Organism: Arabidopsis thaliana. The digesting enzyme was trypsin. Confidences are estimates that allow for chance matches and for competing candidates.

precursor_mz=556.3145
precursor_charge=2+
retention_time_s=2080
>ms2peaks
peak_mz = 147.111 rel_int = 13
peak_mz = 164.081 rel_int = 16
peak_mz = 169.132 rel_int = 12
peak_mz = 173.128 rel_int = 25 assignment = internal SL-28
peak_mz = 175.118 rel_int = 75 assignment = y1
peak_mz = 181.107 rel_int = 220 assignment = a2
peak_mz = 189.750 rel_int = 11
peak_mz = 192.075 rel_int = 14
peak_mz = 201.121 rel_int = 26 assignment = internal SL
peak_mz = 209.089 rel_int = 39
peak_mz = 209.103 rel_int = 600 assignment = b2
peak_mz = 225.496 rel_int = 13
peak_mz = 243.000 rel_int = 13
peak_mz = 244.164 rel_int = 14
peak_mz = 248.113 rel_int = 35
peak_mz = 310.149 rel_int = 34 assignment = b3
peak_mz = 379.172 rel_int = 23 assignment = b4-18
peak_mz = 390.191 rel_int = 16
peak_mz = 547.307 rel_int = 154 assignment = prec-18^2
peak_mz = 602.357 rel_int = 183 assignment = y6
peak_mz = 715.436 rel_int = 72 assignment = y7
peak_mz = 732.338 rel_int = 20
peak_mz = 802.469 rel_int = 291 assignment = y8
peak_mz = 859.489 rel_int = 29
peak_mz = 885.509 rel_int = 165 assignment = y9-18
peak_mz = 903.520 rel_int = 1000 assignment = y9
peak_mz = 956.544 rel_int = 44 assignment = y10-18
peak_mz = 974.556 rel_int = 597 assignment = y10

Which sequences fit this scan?
HATSLGGSIIR
Confidence: 0.99
Close rivals: n/a

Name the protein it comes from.
Polypyrimidine tract-binding protein homolog 3 (At1g43190, Q6ICX4), residues 413 to 423; number of other genes with the same peptide: 3.

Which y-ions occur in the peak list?
y1, y6, y7, y8, y9 and y10.

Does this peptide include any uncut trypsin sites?
Missed sites: 0.

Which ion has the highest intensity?
The ion y9 gives the peak at m/z 903.520; it corresponds to the last 9 residues (TSLGGSIIR), charge 1+.